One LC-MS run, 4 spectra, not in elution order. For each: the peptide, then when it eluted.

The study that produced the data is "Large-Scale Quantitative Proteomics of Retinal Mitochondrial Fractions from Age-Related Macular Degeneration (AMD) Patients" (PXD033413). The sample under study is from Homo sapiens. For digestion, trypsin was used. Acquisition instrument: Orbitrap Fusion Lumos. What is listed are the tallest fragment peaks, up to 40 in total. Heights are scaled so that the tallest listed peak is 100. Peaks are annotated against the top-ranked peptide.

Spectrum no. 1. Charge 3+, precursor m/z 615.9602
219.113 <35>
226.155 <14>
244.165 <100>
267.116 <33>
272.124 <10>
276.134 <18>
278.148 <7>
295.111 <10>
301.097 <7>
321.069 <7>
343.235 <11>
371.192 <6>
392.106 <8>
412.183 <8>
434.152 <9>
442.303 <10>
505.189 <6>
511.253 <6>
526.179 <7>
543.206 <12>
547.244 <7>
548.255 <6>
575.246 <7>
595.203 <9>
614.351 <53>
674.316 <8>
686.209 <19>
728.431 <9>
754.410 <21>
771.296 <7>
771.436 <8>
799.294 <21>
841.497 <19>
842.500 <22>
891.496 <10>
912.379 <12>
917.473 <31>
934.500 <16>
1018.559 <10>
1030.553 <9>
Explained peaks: 244.17 = y2, 343.24 = y3, 442.30 = y4, 614.35 = y6, 771.44 = y7, 934.50 = y8, 295.11 = b2, 526.18 = b4, 686.21 = b5, 799.29 = b6, 912.38 = b7, 226.16 = y2-H2O, 754.41 = y7-NH3, 917.47 = y8-NH3, 1030.55 = y9-NH3, 267.12 = a2, 771.30 = a6, 272.12 = internal-GDV, 321.07 = internal-C[+57.0215]C[+57.0215], 371.19 = internal-GDVV, 392.11 = internal-AC[+57.0215]C[+57.0215], 434.15 = internal-C[+57.0215]C[+57.0215]L, 505.19 = internal-AC[+57.0215]C[+57.0215]L
Hits:
  YMAC[+57.0215]C[+57.0215]LLYR[+0.9840]GDVVPK	fairly high, 90%
RT (min): 92.0

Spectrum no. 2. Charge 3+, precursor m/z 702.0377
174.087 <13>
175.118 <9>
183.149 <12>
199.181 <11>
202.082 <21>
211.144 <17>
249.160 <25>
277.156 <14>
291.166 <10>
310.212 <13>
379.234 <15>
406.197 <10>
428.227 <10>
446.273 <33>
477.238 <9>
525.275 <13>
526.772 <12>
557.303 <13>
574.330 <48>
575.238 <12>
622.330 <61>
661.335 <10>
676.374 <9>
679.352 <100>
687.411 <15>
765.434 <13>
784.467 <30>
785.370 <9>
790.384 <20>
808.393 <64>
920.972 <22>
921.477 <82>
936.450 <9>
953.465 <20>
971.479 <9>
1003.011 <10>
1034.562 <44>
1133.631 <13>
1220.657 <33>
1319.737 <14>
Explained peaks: 291.17 = y3, 428.23 = y4, 525.28 = y5, 622.33 = y6, 679.35 = y7, 808.39 = y8, 921.48 = y9, 1034.56 = y10, 1133.63 = y11, 1220.66 = y12, 1319.74 = y13, 765.43 = y15++, 202.08 = b2, 575.24 = b5, 785.37 = b7, 971.48 = b9, 661.34 = y7-H2O, 790.38 = y8-H2O, 953.47 = b9-H2O, 477.24 = b9-H2O++, 526.77 = b10-H2O++, 174.09 = a2, 183.15 = internal-PL-CO, 211.14 = internal-PL, 310.21 = internal-PLV
Hits:
  NSDR[+0.9840]TPLVSVLLEGPPHSGK	fairly high, 90%
RT (min): 104.2

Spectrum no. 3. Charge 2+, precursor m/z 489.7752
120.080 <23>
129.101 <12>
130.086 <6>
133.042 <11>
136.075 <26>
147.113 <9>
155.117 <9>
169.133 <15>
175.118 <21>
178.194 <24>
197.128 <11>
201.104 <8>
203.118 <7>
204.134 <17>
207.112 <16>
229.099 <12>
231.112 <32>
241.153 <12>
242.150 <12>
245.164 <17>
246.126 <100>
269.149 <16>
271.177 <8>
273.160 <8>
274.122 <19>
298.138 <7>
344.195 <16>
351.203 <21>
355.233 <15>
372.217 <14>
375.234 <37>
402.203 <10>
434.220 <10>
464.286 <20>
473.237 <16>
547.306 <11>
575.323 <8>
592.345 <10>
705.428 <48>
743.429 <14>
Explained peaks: 147.11 = y1, 204.13 = y2, 351.20 = y3, 464.29 = y4, 592.35 = y5, 705.43 = y6, 274.12 = b2, 129.10 = y1-H2O, 130.09 = y1-NH3, 575.32 = y5-NH3, 133.04 = a1, 246.13 = a2, 242.15 = internal-LQ, 355.23 = internal-ILQ, 120.08 = F immonium
Hits:
  C[+57.0215]ILQLFGK	high, 99%
RT (min): 103.2

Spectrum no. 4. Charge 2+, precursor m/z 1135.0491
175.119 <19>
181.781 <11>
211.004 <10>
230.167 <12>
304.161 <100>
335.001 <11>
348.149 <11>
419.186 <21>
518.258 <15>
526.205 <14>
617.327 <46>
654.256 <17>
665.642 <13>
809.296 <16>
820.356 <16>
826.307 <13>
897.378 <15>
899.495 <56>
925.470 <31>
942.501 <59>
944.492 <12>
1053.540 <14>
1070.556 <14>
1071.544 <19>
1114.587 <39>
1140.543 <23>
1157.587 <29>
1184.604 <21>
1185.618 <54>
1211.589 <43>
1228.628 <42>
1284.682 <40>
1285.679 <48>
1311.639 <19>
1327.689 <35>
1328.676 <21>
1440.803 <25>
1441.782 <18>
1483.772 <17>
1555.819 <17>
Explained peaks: 175.12 = y1, 304.16 = y2, 419.19 = y3, 518.26 = y4, 617.33 = y5, 942.50 = y8, 1070.56 = y9, 1157.59 = y10, 1228.63 = y11, 1327.69 = y12, 1483.77 = y14, 925.47 = y8-NH3, 1053.54 = y9-NH3, 1211.59 = y11-NH3, 526.21 = b5-NH3, 654.26 = b6-NH3, 826.31 = b8-NH3
Hits:
  AWGNNQDGVVASQPAR[+0.9840]VVDER	fairly high, 90%
RT (min): 62.3